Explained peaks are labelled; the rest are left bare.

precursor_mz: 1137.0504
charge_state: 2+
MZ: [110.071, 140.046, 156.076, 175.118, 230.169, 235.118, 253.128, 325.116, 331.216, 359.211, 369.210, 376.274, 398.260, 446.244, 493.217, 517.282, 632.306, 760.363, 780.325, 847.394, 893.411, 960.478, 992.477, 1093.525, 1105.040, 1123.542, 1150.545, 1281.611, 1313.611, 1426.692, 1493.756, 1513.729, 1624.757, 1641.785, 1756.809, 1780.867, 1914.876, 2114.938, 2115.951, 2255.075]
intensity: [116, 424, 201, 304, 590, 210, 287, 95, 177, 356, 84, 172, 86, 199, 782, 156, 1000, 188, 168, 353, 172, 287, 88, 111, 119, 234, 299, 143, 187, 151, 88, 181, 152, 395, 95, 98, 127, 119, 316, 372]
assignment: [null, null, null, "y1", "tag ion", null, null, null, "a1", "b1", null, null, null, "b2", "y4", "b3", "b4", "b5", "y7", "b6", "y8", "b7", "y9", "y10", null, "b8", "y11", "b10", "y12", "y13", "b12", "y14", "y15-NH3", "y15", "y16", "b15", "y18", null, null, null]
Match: [+229.1629]-ESADQSLYGTVLTADC[+57.0215]ASR - 99%
Mods: a TMT 6/10/11-plex tag on the N-terminus and carbamidomethylation on C16 | Precursor mass error: +0.8 ppm | Share of listed intensity explained: 73% | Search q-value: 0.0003 | Protein: UBC core domain-containing protein (NEMVEDRAFT_v1g198482, A7RKM3) | Organism: Nematostella vectensis | Stretches of unproven order: T13-D15, C16-S18

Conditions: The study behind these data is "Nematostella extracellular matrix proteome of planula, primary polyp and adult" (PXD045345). The biological source of the sample is Nematostella vectensis. Sample conditions: material: decellularized mesoglea (extracellular matrix). Enzyme used for proteolysis: trypsin. Spectrometer: Q Exactive.